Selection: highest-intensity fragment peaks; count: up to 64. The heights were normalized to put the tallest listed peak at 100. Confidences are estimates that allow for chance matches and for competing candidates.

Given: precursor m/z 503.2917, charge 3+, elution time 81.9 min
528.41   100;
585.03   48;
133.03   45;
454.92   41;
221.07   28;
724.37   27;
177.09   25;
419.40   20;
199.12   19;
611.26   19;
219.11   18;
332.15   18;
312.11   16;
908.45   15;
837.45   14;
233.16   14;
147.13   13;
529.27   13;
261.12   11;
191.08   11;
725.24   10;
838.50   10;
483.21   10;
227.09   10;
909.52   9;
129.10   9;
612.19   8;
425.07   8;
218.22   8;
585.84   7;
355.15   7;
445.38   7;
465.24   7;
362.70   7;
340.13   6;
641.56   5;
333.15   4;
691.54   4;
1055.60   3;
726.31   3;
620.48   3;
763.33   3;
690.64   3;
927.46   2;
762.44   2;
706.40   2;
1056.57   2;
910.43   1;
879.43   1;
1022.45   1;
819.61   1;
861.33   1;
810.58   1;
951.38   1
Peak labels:
y1-18	129.10
y1	147.13
y2	218.22
b2	227.09
a3	312.11
b3	340.13
y3	355.15
y6(2+)	362.70
y7(2+)	419.40
y8(2+)	454.92
y4-18	465.24
y4	483.21
y9(2+)	528.41
y10(2+)	585.03
y5	611.26
y5 iso1	612.19
y11(2+)	641.56
y6	724.37
y6 iso1	725.24
y7	837.45
y7 iso1	838.50
y8	908.45
y8 iso1	909.52
y9	1055.60
y9 iso1	1056.57
Best hit: (pyro)-QDIIFAILKQHAK - firm, 99%
PTMs: cyclisation to pyroglutamate on the N-terminus
Chemical formula: C71H114N18O18
Calculated monoisotopic mass: 1506.8558 Da
Precursor mass error: -1.7 ppm
Bond coverage: 11 of 12
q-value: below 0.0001
Measured neutral mass: 1506.853 Da
Residues the ladder does not order: Q1-D2

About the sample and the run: For digestion, trypsin was used. Peptides were fragmented with HCD and the spectra were recorded on Orbitrap Fusion. MS2 resolution: low (0.5 m/z tolerance).